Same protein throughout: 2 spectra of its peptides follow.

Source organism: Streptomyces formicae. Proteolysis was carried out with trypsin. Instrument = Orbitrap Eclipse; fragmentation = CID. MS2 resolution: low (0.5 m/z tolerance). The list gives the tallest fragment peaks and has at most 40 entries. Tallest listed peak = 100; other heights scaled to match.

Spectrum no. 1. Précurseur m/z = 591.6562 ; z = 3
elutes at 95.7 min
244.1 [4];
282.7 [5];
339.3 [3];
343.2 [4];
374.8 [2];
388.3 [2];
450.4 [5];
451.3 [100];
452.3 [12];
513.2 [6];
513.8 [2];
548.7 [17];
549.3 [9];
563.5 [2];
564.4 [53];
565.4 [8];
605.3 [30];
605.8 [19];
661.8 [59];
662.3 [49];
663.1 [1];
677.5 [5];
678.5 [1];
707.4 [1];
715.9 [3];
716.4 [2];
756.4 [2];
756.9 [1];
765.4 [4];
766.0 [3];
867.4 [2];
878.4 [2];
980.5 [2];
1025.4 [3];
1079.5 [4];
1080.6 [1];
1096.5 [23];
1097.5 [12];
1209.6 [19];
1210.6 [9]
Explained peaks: 451.3 y1, 564.4 y2, 282.7 y2++, 677.5 y3, 339.3 y3++, 715.9 y10++, 765.4 y11++, 244.1 b2, 343.2 b3, 878.4 b8, 1025.4 b9, 513.2 b9++, 1096.5 b10, 548.7 b10++, 1209.6 b11, 605.3 b11++, 661.8 b12++, 563.5 y7-H2O++, 1079.5 b10-NH3, 452.3 y1 iso1, 565.4 y2 iso1, 678.5 y3 iso1, 1080.6 b10-NH3 iso1, 1097.5 b10 iso1, 1210.6 b11 iso1
Best match: NEVGDDTFFAILK[TMTpro]
Confidence: 90%

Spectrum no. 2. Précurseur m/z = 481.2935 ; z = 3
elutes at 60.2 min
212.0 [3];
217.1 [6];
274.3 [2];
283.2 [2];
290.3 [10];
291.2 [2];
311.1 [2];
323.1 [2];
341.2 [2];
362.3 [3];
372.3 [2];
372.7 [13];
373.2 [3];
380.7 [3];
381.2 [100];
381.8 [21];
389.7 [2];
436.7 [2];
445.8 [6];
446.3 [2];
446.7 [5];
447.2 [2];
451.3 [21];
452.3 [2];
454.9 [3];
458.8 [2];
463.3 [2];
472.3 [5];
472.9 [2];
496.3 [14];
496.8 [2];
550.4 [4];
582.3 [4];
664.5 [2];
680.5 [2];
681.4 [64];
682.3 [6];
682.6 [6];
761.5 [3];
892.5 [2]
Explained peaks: 451.3 y1, 550.4 y2, 664.5 y3, 761.5 y4, 381.2 y4++, 362.3 b1, 582.3 b3, 681.4 b4, 341.2 b4++, 892.5 b6, 496.3 b7++, 372.7 y4-NH3++ or y4-H2O++, 452.3 y1 iso1, 682.3 b4 iso1
Best match: [TMTpro]-GGYVPNVK[TMTpro]
Confidence: 99%

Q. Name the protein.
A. Aminopeptidase N (KY5_7107c, A0A291QL00).

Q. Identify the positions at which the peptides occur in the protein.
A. GGYVPNVK (281-288), NEVGDDTFFAILK (407-419).

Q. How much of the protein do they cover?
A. 21 of 505 amino acid residues (4%).